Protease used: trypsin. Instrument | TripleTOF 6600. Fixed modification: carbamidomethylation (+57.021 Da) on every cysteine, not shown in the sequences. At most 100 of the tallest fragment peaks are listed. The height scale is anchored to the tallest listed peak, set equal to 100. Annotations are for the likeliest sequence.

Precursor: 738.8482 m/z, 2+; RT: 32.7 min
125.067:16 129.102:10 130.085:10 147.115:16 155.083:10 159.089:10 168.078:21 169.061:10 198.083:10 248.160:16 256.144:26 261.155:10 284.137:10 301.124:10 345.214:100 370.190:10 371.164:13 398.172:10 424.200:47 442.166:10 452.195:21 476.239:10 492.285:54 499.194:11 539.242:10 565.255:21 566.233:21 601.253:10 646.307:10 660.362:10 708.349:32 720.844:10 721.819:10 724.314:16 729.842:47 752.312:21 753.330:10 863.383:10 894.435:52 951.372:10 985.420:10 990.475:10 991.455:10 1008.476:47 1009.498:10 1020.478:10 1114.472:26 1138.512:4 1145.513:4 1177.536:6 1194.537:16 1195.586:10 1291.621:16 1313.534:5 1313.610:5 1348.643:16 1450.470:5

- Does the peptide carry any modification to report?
  No, none to report.

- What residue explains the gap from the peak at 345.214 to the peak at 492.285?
  Subtraction gives 147.071, which matches the residue mass of phenylalanine (F) (147.068).

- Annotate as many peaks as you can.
  129.102 is y1-H2O, 130.085 is y1-NH3, 147.115 is y1, 155.083 is int. GP, 159.089 is imm. W, 168.078 is b2-H2O, 169.061 is b2-NH3, 248.160 is y2, 256.144 is int. PW-CO, 284.137 is int. PW, 345.214 is y3, 452.195 is b4-NH3, 492.285 is y4, 565.255 is b5-H2O, 566.233 is b5-NH3, 646.307 is y10++, 708.349 is y6, 729.842 is precursor-H2O++, 752.312 is b6-NH3, 894.435 is y7, 985.420 is b8, 990.475 is y8-H2O, 991.455 is y8-NH3, 1008.476 is y8, 1114.472 is b9-H2O, 1177.536 is y9-NH3, 1194.537 is y9, 1291.621 is y10, 1313.534 is b11-NH3, 1348.643 is y11

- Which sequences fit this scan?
  - QGPWNWSEFPTK (prob. 99%)

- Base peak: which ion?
  For m/z 345.214, the assignment is y3: the last 3 residues (PTK), charge 1+.

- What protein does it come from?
  Alpha-1,4 glucan phosphorylase (LOC101510928, A0A1S2Y7T1), residues 345 to 356.